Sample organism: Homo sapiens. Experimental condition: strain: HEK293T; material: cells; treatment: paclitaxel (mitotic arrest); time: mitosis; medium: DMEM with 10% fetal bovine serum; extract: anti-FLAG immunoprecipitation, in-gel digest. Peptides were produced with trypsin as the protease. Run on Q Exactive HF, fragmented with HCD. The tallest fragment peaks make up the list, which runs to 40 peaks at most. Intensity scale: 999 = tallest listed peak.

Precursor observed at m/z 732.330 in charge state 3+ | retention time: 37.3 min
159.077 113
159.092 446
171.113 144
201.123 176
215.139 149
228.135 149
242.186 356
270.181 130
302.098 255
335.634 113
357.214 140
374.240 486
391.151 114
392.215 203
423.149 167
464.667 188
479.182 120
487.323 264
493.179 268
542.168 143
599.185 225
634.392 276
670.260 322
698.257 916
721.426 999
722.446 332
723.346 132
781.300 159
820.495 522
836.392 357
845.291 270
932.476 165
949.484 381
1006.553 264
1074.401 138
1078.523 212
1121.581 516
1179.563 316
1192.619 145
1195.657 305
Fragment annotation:
374.240,y3 +NIK
487.323,y4 +I
634.392,y5 +F
721.426,y6 +S
820.495,y7 +V
1006.553,y9 +GE
1121.581,y10 +N(+0.98)
1192.619,y11 +A
542.168,b4
599.185,b5 +G
698.257,b6 +V
845.291,b7 +M(+15.99)
423.149,b7^2
1074.401,b10 +TGA
781.300,b15^2
242.186,y2-H2O
357.214,y3-NH3
464.667,b8-H2O^2
493.179,b9-H2O^2
670.260,a6
159.077,internal TG
228.135,internal IN
302.098,internal N(+0.98)GE
Putative peptide: C(+57.02)EHDGVM(+15.99)TGAN(+0.98)GEVSFINIK (0.99)
Backbone bonds with an ion: 12 of 19
Measured neutral mass: 2193.968 Da
Stretches of unproven order: C1-D4, T8-G9, G12-E13, N18-K20